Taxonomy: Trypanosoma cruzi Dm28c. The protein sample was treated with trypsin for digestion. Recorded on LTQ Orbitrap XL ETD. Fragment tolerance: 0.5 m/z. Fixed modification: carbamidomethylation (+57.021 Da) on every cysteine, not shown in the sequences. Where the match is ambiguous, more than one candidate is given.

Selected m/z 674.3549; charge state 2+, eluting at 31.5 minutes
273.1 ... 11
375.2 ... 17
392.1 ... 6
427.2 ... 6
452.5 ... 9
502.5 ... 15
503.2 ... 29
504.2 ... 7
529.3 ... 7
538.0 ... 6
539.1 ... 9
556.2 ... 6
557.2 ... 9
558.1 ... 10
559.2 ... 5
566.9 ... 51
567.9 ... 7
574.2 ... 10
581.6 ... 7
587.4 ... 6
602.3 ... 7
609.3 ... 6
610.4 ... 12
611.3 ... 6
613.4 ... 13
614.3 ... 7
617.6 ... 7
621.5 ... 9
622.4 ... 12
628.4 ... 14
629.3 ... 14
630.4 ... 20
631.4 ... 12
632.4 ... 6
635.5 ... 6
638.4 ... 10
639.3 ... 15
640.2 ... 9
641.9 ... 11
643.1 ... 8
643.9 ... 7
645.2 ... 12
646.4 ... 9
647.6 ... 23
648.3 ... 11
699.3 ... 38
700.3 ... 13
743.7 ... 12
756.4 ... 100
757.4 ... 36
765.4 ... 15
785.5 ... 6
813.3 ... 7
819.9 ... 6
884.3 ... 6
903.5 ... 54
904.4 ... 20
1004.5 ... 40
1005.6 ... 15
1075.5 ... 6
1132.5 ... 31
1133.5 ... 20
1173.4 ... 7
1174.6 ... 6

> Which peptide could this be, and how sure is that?
1) SQGATFGPVKAER (99%)

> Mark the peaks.
375.2: y3, 503.2: y4, 602.3: y5, 699.3: y6, 756.4: y7, 903.5: y8, 1004.5: y9, 1075.5: y10, 1132.5: y11, 566.9: y11^2, 273.1: b3, 1173.4: b12, 529.3: y10-18^2, 427.2: b5-18, 574.2: b6-18, 504.2: y4 M+1, 700.3: y6 M+1, 757.4: y7 M+1, 904.4: y8 M+1, 1005.6: y9 M+1, 1133.5: y11 M+1, 1174.6: b12 M+1

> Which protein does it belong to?
Putative elongation factor 1-gamma (EF-1-gamma) (C3747_8g441, A0A2V2XHH8), residues 207 to 219; number of other genes with the same peptide: 12.

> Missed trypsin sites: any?
1 missed, following K10.